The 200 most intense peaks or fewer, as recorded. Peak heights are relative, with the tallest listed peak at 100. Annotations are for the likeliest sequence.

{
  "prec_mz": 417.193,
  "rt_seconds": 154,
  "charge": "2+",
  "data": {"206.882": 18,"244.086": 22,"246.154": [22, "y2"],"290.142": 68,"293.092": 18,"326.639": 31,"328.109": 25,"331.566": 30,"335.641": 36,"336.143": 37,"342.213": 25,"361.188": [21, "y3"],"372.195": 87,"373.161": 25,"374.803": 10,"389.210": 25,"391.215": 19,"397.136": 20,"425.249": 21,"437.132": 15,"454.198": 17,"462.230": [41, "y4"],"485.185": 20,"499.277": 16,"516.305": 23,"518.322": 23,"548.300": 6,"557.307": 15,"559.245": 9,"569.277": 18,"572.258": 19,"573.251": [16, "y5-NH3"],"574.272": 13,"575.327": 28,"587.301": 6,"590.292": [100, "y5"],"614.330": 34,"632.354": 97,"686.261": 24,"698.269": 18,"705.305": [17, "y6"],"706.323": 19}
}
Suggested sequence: GADQTDAR
Certainty: 99%
Mods: none | Formula: C31H52N12O15 | Theoretical neutral mass: 832.3675 Da | Share of listed intensity explained: 19% | Bonds covered: 5 of 7 | Protein match: FeS assembly protein SufD (sufD, A0A0H3C7S9) | Protein's organism: Caulobacter vibrioides | Residues whose order the peaks leave open: G1-A2, A7-R8

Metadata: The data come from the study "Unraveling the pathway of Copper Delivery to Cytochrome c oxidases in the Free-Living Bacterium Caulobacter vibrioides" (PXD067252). Organism of origin: Caulobacter vibrioides NA1000. Experimental condition: strain: NA1000; material: whole cells. The peptides come from proteins digested with trypsin. Tandem mass spectra were obtained on timsTOF Pro.